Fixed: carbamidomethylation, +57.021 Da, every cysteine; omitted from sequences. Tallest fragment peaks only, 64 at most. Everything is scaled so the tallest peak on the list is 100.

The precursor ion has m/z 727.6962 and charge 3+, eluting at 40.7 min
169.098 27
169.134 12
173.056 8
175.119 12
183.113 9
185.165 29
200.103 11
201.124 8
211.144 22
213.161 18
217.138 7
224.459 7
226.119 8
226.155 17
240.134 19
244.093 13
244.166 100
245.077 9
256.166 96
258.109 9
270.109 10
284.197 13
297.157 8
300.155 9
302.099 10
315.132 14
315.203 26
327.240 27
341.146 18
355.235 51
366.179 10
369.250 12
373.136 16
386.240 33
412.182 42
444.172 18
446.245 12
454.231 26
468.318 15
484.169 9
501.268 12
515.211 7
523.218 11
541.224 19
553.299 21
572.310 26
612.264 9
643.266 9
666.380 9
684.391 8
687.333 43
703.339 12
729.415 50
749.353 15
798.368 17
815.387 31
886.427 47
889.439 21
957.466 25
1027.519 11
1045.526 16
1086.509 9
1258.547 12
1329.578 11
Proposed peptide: AALVLSEPAAGDEAAQDADAAPK
Assignment confidence: 99%
Modifications: none
Calculated monoisotopic mass: 2180.0597 Da
Precursor error: +3.2 ppm
Bond coverage: 15 of 22
Measured neutral mass: 2180.067 Da
Residues whose order the peaks leave open: A1-L3, S6-E7, P8-A10, G11-D12, P22-K23
Assigned peaks:
169.098: int. PA
173.056: int. GD
183.113: int. LS-18
185.165: int. LV-28
200.103: int. AQ
201.124: int. LS
213.161: int. LV
226.155: y2-18
240.134: int. PAA
244.093: int. QD
244.166: y2
245.077: int. DE
256.166: b3
258.109: int. ADA
284.197: int. ALV
297.157: int. PAAG
302.099: int. GDE
315.132: int. AQD
315.203: y3
327.240: a4
355.235: b4
373.136: int. AGDE
386.240: y4
412.182: int. PAAGD
468.318: b5
501.268: y5
541.224: int. PAAGDE
572.310: y6
666.380: b7-18
684.391: b7
687.333: y7
749.353: y16^2
798.368: y8-17
815.387: y8
886.427: y9
957.466: y10
1086.509: y11
1258.547: y13

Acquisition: The sample analysed here came from Streptomyces peucetius subsp. caesius. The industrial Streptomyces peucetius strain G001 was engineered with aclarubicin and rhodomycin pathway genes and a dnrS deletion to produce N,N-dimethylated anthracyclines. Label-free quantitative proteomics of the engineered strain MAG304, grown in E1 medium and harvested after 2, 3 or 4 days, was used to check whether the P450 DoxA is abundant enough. The digest was prepared with trypsin. Spectra were acquired by HCD fragmentation; the instrument was Q Exactive HF.